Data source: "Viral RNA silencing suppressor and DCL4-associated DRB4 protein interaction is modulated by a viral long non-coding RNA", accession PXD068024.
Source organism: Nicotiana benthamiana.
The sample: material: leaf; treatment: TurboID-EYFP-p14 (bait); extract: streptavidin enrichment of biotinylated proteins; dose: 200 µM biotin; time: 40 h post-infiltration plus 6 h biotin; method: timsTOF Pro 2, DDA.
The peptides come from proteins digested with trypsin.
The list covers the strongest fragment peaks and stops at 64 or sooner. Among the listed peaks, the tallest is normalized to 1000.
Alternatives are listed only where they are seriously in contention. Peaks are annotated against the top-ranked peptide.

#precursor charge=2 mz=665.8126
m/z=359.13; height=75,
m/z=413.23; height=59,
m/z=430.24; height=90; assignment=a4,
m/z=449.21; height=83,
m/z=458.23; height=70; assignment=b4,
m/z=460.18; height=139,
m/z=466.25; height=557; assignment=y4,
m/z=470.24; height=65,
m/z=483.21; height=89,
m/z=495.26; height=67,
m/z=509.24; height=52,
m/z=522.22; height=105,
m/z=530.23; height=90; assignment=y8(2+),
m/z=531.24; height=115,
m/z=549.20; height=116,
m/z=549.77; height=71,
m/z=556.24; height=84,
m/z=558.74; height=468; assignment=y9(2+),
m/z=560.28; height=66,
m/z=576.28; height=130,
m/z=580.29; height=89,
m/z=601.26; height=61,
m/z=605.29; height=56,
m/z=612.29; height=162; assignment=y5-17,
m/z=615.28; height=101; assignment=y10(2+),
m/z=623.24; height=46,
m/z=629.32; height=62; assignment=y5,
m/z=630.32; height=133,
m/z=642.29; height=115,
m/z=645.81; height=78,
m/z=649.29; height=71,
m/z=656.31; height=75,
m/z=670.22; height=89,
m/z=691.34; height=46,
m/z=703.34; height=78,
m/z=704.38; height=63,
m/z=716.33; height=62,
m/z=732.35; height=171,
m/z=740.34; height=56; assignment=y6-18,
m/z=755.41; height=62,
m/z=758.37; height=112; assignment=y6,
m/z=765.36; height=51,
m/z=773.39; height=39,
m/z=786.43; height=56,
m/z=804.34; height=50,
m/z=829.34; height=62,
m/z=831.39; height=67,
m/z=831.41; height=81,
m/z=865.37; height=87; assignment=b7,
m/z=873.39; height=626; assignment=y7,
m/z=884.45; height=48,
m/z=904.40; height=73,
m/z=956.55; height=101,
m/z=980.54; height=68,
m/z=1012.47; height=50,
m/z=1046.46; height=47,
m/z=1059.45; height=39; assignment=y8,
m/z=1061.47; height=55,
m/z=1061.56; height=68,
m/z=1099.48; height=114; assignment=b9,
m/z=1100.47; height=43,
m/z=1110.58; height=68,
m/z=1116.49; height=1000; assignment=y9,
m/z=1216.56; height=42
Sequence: TIGWDEYPHGR
Conf.: medium, 65%
Next best: TLGWDEYPHGR - very low, 35%